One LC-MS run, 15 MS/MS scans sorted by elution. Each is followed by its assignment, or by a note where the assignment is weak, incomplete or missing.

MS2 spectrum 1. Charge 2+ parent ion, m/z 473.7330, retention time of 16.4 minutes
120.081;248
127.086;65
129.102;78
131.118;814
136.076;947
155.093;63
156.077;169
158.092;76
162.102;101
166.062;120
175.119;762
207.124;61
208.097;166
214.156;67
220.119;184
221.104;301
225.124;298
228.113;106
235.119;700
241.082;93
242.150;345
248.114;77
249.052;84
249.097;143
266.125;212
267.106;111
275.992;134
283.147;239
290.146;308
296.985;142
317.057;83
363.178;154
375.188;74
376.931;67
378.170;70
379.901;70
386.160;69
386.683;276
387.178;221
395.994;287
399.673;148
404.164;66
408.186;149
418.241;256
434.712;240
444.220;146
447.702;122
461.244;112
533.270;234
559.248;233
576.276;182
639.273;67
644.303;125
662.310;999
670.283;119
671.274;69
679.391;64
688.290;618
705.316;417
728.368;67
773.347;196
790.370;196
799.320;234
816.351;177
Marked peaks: 175.119 -> y1+ +R | 290.146 -> y2+ +D | 461.244 -> y3+ +K[Carbamyl] | 576.276 -> y4+ +D | 705.316 -> y5+ +E | 242.150 -> b2+ +LQ | 158.092 -> y1-NH3+ | 444.220 -> y3-NH3+ | 559.248 -> y4-NH3+ | 688.290 -> y5-NH3+ | 816.351 -> y6-NH3+ | 408.186 -> y6-H2O++ | 225.124 -> b2-NH3+ | 214.156 -> a2+
Potential peptides:
1) LQEDK[Carbamyl]DR [high]

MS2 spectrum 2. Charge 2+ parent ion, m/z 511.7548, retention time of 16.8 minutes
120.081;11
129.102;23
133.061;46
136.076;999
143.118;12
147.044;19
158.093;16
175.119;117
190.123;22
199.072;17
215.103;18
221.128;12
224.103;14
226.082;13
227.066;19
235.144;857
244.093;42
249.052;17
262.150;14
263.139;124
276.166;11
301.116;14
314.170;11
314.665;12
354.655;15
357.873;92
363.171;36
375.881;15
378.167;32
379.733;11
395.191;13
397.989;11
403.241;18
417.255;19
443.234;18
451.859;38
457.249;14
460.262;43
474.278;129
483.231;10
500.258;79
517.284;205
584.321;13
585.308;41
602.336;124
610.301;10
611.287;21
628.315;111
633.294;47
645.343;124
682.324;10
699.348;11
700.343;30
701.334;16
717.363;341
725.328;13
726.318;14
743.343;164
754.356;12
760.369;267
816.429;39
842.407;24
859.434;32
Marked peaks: 175.119 -> y1+ +R | 403.241 -> y3+ +GK[Carbamyl] | 460.262 -> y4+ +G | 517.284 -> y5+ +G | 645.343 -> y6+ +Q | 760.369 -> y7+ +D | 859.434 -> y8+ +V | 263.139 -> b2+ +YV | 378.167 -> b3+ +D | 158.093 -> y1-NH3+ | 443.234 -> y4-NH3+ | 500.258 -> y5-NH3+ | 628.315 -> y6-NH3+ | 314.665 -> y6-NH3++ | 743.343 -> y7-NH3+ | 842.407 -> y8-NH3+ | 235.144 -> a2+ | 215.103 -> int. VD | 244.093 -> int. DQ | 301.116 -> int. DQG | 136.076 -> imm. Y
Potential peptides:
1) YVDQGGGK[Carbamyl]R [high]

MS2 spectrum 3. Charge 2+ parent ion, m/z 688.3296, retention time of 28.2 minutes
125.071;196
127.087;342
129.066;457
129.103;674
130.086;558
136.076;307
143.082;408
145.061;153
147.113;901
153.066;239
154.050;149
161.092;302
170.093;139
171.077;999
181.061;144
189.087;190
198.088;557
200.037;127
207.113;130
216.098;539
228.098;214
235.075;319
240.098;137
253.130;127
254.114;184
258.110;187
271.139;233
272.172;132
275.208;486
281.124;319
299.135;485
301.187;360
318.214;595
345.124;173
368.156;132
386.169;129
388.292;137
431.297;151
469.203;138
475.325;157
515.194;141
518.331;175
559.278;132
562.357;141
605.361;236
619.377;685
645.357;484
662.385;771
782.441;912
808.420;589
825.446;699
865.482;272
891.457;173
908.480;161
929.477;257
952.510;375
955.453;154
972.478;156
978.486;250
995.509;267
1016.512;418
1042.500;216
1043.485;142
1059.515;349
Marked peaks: 147.113 -> y1+ +K | 318.214 -> y2+ +K[Carbamyl] | 431.297 -> y3+ +L | 518.331 -> y4+ +S | 605.361 -> y5+ +S | 662.385 -> y6+ +G | 825.446 -> y7+ +Y | 972.478 -> y8+ +M[Oxidation] | 1059.515 -> y9+ +S | 129.066 -> b2+ +AG | 216.098 -> b3+ +S | 129.103 -> y1-H2O+ | 130.086 -> y1-NH3+ | 301.187 -> y2-NH3+ | 645.357 -> y6-NH3+ | 808.420 -> y7-NH3+ | 908.480 -> y8-CH4SO+ | 955.453 -> y8-NH3+ | 1042.500 -> y9-NH3+ | 198.088 -> b3-H2O+ | 299.135 -> b4-H2O+ | 386.169 -> b5-H2O+ | 145.061 -> int. GS | 161.092 -> int. ST-CO | 171.077 -> int. ST-H2O | 189.087 -> int. ST | 235.075 -> int. SM[Oxidation] | 136.076 -> imm. Y
Potential peptides:
1) AGSTSM[Oxidation]YGSSLK[Carbamyl]K [high]

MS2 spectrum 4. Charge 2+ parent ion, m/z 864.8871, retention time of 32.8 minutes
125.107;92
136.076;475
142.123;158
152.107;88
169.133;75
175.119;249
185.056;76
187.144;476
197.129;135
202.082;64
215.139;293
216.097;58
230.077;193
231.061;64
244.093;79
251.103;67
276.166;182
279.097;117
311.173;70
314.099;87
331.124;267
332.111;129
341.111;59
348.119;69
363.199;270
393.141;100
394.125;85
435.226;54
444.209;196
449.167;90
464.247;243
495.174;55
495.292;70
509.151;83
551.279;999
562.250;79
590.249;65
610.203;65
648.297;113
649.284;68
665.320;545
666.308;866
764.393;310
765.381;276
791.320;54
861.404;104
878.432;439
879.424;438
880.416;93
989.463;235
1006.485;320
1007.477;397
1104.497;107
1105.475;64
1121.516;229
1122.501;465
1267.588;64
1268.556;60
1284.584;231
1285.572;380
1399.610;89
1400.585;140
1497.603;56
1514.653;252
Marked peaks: 175.119 -> y1+ +R | 276.166 -> y2+ +T | 363.199 -> y3+ +S | 464.247 -> y4+ +T | 551.279 -> y5+ +S | 665.320 -> y6+ +N | 764.393 -> y7+ +V | 878.432 -> y8+ +N | 1007.477 -> y9+ +Q[Deamidated] | 1122.501 -> y10+ +D | 1285.572 -> y11+ +Y | 1400.585 -> y12+ +D | 215.139 -> b2+ +LT | 444.209 -> b4+ +ND | 648.297 -> y6-NH3+ | 861.404 -> y8-NH3+ | 989.463 -> y9-H2O+ | 1104.497 -> y10-H2O+ | 1105.475 -> y10-NH3+ | 1497.603 -> y13-NH3+ | 197.129 -> b2-H2O+ | 311.173 -> b3-H2O+ | 590.249 -> b5-NH3+ | 187.144 -> a2+ | 202.082 -> int. NS | 216.097 -> int. TN | 230.077 -> int. ND | 244.093 -> int. Q[Deamidated]N | 251.103 -> int. DY-CO | 279.097 -> int. DY | 331.124 -> int. TND | 393.141 -> int. NDY | 394.125 -> int. DYD | 136.076 -> imm. Y
Potential peptides:
1) LTNDYDQ[Deamidated]NVNSTSTR [low]
2) LTNDYDQNVN[Deamidated]STSTR [very low]
3) LTNDYDQN[Deamidated]VNSTSTR [very low]

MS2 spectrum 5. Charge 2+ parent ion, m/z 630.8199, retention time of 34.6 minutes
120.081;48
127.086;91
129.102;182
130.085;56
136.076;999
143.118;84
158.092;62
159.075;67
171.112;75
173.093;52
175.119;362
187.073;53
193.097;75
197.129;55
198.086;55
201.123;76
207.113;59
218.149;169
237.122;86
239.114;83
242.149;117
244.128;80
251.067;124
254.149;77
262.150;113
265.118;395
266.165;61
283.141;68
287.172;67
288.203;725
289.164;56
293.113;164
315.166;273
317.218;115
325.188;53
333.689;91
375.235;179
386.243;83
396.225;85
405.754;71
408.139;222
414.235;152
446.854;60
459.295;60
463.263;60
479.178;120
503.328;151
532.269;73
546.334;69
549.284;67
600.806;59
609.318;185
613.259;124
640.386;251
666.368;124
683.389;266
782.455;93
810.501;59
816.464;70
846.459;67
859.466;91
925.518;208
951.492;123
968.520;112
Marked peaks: 175.119 -> y1+ +R | 262.150 -> y2+ +S | 375.235 -> y3+ +L | 546.334 -> y4+ +K[Carbamyl] | 683.389 -> y5+ +H | 782.455 -> y6+ +V | 968.520 -> y8+ +DA | 549.284 -> y9++ +E | 293.113 -> b2+ +YE | 408.139 -> b3+ +D | 479.178 -> b4+ +A | 158.092 -> y1-NH3+ | 666.368 -> y5-NH3+ | 333.689 -> y5-NH3++ | 951.492 -> y8-NH3+ | 265.118 -> a2+ | 143.118 -> int. AV-CO | 159.075 -> int. DA-CO | 171.112 -> int. AV | 187.073 -> int. DA | 201.123 -> int. LS | 136.076 -> imm. Y
Potential peptides:
1) YEDAVHK[Carbamyl]LSR [high]

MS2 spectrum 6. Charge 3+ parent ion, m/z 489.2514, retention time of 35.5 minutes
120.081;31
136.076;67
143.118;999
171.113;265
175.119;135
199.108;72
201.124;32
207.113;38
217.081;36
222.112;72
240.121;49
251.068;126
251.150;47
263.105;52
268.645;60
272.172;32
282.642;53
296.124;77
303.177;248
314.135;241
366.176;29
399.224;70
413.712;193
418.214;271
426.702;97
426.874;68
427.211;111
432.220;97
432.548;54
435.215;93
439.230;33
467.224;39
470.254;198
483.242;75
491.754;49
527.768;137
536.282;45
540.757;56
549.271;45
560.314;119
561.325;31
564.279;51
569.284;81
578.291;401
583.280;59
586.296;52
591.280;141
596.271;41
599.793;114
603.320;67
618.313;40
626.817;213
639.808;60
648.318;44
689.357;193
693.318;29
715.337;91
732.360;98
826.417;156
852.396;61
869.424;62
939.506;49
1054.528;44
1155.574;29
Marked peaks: no ion series assigned
Potential peptides: unassigned

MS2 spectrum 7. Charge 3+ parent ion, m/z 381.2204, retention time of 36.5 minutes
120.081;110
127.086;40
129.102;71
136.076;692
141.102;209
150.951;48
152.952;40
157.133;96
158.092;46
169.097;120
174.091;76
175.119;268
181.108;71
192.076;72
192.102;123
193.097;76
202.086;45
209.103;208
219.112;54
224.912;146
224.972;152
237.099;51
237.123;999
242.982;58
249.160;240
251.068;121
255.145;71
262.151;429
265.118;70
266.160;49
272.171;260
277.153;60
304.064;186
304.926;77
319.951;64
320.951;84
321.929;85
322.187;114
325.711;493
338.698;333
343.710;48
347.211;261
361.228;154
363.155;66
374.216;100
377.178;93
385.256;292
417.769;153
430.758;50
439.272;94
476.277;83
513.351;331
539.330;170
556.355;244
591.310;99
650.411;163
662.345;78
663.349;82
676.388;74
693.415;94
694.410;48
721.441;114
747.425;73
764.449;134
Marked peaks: 175.119 -> y1+ +R | 272.171 -> y2+ +P | 385.256 -> y3+ +L | 556.355 -> y4+ +K[Carbamyl] | 693.415 -> y5+ +H | 347.211 -> y5++ | 764.449 -> y6+ +A | 439.272 -> y7++ +L | 265.118 -> b2+ +TY | 158.092 -> y1-NH3+ | 255.145 -> y2-NH3+ | 539.330 -> y4-NH3+ | 676.388 -> y5-NH3+ | 338.698 -> y5-NH3++ | 747.425 -> y6-NH3+ | 374.216 -> y6-NH3++ | 430.758 -> y7-NH3++ | 237.123 -> a2+ | 181.108 -> int. AH-CO | 209.103 -> int. AH | 249.160 -> int. YL-CO | 277.153 -> int. YL | 322.187 -> int. LAH | 136.076 -> imm. Y
Potential peptides:
1) TYLAHK[Carbamyl]LPR [high]

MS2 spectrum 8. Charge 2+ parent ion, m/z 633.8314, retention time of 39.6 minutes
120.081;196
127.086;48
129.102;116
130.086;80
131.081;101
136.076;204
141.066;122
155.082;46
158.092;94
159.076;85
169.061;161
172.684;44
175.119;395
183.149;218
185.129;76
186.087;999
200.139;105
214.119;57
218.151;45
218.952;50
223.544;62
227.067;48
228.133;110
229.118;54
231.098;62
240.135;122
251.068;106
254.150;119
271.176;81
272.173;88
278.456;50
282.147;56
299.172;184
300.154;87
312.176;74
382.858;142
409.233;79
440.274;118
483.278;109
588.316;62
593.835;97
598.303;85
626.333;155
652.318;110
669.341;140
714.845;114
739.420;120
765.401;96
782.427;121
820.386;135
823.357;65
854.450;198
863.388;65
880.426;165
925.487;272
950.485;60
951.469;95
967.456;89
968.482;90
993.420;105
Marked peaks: 175.119 -> y1+ +R | 312.176 -> y2+ +H | 483.278 -> y3+ +K[Carbamyl] | 598.303 -> y4+ +D | 669.341 -> y5+ +A | 782.427 -> y6+ +L | 968.482 -> y8+ +AD | 186.087 -> b2+ +AN | 299.172 -> b3+ +I | 765.401 -> y6-NH3+ | 880.426 -> y7-NH3+ | 950.485 -> y8-H2O+ | 951.469 -> y8-NH3+ | 169.061 -> b2-NH3+ | 282.147 -> b3-NH3+ | 158.092 -> a2+ | 271.176 -> a3+ | 185.129 -> int. IA | 200.139 -> int. NI-CO | 228.133 -> int. NI | 229.118 -> int. DL | 300.154 -> int. IAD
Potential peptides:
1) ANIADLADK[Carbamyl]HR [high]

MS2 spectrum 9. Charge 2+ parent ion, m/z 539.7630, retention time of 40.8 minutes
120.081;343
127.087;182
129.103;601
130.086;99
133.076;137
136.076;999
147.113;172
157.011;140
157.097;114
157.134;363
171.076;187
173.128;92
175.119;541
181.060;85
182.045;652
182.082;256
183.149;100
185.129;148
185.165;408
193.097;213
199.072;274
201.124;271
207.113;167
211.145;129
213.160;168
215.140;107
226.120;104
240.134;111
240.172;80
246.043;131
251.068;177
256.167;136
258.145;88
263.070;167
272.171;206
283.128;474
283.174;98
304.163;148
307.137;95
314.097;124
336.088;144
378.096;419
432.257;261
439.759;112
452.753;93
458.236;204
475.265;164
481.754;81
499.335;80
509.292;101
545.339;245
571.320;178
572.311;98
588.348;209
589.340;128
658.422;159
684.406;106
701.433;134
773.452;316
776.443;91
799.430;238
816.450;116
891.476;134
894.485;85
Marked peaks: 175.119 -> y1+ +R | 304.163 -> y2+ +E | 475.265 -> y3+ +K[Carbamyl] | 588.348 -> y4+ +I | 701.433 -> y5+ +L | 263.070 -> b2+ +DM[Oxidation] | 378.096 -> b3+ +D | 458.236 -> y3-NH3+ | 571.320 -> y4-NH3+ | 684.406 -> y5-NH3+ | 799.430 -> y6-NH3+ | 199.072 -> b2-CH4SO+ | 314.097 -> b3-CH4SO+
Potential peptides:
1) DM[Oxidation]DLIK[Carbamyl]ER [high]

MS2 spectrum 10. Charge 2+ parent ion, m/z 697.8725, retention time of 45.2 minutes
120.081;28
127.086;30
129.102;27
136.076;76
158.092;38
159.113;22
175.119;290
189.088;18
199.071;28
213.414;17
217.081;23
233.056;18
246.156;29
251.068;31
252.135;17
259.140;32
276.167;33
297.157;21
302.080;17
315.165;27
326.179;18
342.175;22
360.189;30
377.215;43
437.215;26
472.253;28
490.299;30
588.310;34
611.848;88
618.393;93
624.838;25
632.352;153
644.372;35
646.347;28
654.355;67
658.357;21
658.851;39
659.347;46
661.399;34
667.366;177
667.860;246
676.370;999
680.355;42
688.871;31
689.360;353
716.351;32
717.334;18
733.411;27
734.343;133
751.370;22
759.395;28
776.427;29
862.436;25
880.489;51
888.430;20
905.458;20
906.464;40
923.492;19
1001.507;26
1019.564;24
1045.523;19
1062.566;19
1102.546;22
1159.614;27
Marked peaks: 175.119 -> y1+ +R | 276.167 -> y2+ +T | 377.215 -> y3+ +T | 490.299 -> y4+ +I | 661.399 -> y5+ +K[Carbamyl] | 776.427 -> y6+ +D | 923.492 -> y7+ +F | 217.081 -> b2+ +ES | 472.253 -> b4+ +VR | 734.343 -> b6+ +FD | 158.092 -> y1-NH3+ | 259.140 -> y2-NH3+ | 360.189 -> y3-NH3+ | 644.372 -> y5-NH3+ | 759.395 -> y6-NH3+ | 906.464 -> y7-NH3+ | 1062.566 -> y8-NH3+ | 624.838 -> y10-NH3++ | 199.071 -> b2-H2O+ | 888.430 -> b7-NH3+ | 1001.507 -> b8-NH3+ | 1102.546 -> b9-NH3+ | 189.088 -> a2+ | 688.871 -> precursor-H2O++ | 689.360 -> precursor-NH3++ | 120.081 -> imm. F
Potential peptides:
1) ESVRFDK[Carbamyl]ITTR [high]

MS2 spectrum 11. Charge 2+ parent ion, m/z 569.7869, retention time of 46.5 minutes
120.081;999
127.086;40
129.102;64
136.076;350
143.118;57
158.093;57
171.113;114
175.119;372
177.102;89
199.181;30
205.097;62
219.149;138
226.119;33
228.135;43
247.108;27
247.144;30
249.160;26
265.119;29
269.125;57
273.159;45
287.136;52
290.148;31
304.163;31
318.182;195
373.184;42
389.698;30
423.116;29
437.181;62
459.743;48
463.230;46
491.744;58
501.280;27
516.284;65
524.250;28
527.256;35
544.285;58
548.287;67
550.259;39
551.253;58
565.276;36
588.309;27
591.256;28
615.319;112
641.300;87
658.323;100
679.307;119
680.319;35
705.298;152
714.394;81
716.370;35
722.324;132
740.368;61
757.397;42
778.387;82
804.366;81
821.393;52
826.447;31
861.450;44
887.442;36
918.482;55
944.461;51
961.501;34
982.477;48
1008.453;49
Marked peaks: no ion series assigned
Potential peptides: no reliable match

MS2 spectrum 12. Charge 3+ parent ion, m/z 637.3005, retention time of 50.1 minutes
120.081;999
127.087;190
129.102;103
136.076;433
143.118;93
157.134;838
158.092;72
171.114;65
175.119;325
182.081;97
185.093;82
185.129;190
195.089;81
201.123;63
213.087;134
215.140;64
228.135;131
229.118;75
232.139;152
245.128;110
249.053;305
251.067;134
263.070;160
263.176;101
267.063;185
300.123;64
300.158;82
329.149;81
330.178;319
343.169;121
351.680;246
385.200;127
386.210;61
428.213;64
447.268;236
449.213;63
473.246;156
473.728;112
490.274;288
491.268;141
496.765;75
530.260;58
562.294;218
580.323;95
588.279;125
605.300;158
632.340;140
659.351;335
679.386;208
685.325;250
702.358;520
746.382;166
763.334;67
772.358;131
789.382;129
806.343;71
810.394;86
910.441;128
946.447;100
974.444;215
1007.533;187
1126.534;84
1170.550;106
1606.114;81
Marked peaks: 175.119 -> y1+ +R | 232.139 -> y2+ +G | 490.274 -> y4+ +SK[Carbamyl] | 605.300 -> y5+ +D | 702.358 -> y6+ +P | 351.680 -> y6++ | 789.382 -> y7+ +S | 185.129 -> b2+ +AI | 300.158 -> b3+ +D | 974.444 -> b9+ | 158.092 -> y1-NH3+ | 386.210 -> y3-NH3+ | 473.246 -> y4-NH3+ | 588.279 -> y5-NH3+ | 685.325 -> y6-NH3+ | 343.169 -> y6-NH3++ | 772.358 -> y7-NH3+ | 910.441 -> b9-CH4SO+ | 157.134 -> a2+ | 946.447 -> a9+ | 185.093 -> int. SP | 195.089 -> int. HG | 201.123 -> int. ID-CO | 213.087 -> int. PD | 229.118 -> int. ID | 263.070 -> int. DM[Oxidation] | 120.081 -> imm. F | 136.076 -> imm. Y
Potential peptides:
1) AIDM[Oxidation]IHGGYFSPDSK[Carbamyl]GR [high]

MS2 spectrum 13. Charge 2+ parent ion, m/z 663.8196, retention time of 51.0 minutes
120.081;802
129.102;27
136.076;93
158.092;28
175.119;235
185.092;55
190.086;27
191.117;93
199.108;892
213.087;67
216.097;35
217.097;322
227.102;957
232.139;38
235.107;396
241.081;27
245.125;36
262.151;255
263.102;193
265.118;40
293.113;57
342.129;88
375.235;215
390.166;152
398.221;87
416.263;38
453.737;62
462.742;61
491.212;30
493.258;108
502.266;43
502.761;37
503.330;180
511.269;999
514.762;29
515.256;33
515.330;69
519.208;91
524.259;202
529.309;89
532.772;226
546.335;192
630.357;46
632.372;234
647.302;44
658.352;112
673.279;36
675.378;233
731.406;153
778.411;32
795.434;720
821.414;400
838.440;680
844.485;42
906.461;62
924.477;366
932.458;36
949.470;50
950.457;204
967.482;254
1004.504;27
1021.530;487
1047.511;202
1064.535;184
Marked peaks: no ion series assigned
Potential peptides: no peptide assigned

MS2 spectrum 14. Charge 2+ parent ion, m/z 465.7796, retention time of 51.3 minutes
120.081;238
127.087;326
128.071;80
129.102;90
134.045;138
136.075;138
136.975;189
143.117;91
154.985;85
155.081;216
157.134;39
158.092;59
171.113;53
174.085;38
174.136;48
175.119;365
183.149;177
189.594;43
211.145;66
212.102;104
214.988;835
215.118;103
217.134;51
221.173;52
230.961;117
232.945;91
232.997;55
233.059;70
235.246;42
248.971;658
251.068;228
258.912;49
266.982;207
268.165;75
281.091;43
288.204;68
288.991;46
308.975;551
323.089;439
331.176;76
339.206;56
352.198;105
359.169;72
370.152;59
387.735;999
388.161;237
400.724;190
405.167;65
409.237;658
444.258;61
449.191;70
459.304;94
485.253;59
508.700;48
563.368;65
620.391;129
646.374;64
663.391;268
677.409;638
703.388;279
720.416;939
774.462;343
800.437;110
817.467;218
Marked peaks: 175.119 -> y1+ +R | 459.304 -> y3+ +LK[Carbamyl] | 663.391 -> y5+ +GF | 720.416 -> y6+ +G | 817.467 -> y7+ +P | 409.237 -> y7++ | 211.145 -> b2+ +IP | 268.165 -> b3+ +G | 158.092 -> y1-NH3+ | 703.388 -> y6-NH3+ | 352.198 -> y6-NH3++ | 800.437 -> y7-NH3+ | 400.724 -> y7-NH3++ | 183.149 -> a2+ | 212.102 -> int. PGG | 359.169 -> int. PGGF | 120.081 -> imm. F
Potential peptides:
1) IPGGFLK[Carbamyl]R [high]

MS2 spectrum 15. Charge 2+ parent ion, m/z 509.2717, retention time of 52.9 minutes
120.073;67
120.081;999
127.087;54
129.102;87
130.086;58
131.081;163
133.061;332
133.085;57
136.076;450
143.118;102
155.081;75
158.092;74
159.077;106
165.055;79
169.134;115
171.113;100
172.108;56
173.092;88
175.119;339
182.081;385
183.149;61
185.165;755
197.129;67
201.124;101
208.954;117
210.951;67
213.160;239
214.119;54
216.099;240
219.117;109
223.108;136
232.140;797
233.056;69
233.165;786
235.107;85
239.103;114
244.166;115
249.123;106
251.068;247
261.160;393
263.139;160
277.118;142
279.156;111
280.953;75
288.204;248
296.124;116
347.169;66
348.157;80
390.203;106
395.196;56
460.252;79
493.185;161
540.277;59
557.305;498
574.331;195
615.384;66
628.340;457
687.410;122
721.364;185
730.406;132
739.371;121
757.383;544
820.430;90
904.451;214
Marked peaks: 175.119 -> y1+ +R | 232.140 -> y2+ +G | 347.169 -> y3+ +N[Deamidated] | 460.252 -> y4+ +L | 557.305 -> y5+ +P | 279.156 -> y5++ | 628.340 -> y6+ +A | 757.383 -> y7+ +E | 904.451 -> y8+ +F | 261.160 -> b2+ +IF | 390.203 -> b3+ +E | 158.092 -> y1-NH3+ | 739.371 -> y7-H2O+ | 540.277 -> b5-H2O+ | 233.165 -> a2+ | 249.123 -> int. FE-CO | 277.118 -> int. FE | 348.157 -> int. FEA | 120.081 -> imm. F
Potential peptides:
1) IFEAPLN[Deamidated]GR [very high]

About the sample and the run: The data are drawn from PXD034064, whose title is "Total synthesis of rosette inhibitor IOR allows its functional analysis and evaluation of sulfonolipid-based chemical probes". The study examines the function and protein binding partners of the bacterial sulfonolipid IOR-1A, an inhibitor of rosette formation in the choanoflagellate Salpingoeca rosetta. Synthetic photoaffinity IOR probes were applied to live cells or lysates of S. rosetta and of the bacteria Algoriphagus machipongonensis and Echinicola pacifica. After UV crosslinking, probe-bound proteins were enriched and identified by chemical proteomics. Photoaffinity probe (7.5 µM) labelling with UV crosslinking, then click chemistry to biotin-TAMRA. Streptavidin enrichment with on-bead trypsin/Lys-C digestion, or in-gel digestion. Nano-LC on a 50 cm C18 column, DDA on Q Exactive Plus/HF. enzyme=trypsin.